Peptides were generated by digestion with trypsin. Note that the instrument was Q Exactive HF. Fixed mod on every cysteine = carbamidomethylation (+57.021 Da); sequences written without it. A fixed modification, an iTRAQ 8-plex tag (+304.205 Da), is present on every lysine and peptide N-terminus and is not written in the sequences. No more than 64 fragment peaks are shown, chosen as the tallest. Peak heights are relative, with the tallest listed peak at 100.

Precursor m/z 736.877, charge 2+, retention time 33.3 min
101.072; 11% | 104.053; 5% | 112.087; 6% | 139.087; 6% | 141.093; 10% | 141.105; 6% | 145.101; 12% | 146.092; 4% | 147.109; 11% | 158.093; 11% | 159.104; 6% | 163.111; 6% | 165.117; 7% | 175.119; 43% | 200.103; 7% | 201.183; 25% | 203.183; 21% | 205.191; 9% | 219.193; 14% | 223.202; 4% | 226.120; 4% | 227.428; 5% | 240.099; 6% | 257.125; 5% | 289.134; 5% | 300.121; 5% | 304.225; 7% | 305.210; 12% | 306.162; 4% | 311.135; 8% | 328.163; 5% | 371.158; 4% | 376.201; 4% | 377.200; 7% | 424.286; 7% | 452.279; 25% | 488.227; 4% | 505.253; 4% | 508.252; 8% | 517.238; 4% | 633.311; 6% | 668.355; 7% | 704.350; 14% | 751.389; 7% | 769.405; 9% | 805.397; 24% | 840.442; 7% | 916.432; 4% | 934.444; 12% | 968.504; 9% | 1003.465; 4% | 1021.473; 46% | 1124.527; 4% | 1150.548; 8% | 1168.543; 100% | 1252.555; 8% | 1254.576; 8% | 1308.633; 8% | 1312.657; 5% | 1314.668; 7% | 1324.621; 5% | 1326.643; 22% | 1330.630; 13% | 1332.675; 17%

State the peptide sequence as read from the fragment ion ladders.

Precursor m/z 736.877 at 2+ works out to 1471.739 Da neutral mass.

Reading from the C-terminal end, the y series starts at water plus a proton (19.018):
y1 175.119: +156.101 = R
y2 306.162: +131.043 = M
y3 377.200: +71.038 = A
y4 505.253: +128.053 = Q
y5 633.311: +128.058 = Q
y6 704.350: +71.039 = A
y7 805.397: +101.047 = T
y8 934.444: +129.047 = E
y9 1021.473: +87.029 = S
From: last y ion; to: whole peptide (MH+); difference: 451.27 = F with the terminal +304.21

b ions read from the N-terminal end; the starting point is a proton (1.007):
b1 452.279: +451.272 = F with the terminal +304.21
b3 668.355: +216.076 = a gap (could be D + T, or E + S, in either order)
b4 769.405: +101.050 = T
b5 840.442: +71.037 = A
b6 968.504: +128.062 = Q

The assignment is FSETAQQAMR, and calculation gives its mass as 1471.740 Da.

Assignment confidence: 99%
Peaks accounted for:
101.07 → Imm-Q
104.05 → Imm-M
112.09 → Imm-R-NH3
158.09 → y1-NH3
175.12 → y1
289.13 → y2-NH3
305.21 → cleaved tag
306.16 → y2
328.16 → internal AQQ
377.20 → y3
424.29 → a1
452.28 → b1
488.23 → y4-NH3
505.25 → y4
633.31 → y5
668.36 → b3
704.35 → y6
751.39 → b4-H2O
769.41 → b4
805.40 → y7
840.44 → b5
916.43 → y8-H2O
934.44 → y8
968.50 → b6
1003.47 → y9-H2O
1021.47 → y9
1150.55 → b8-NH3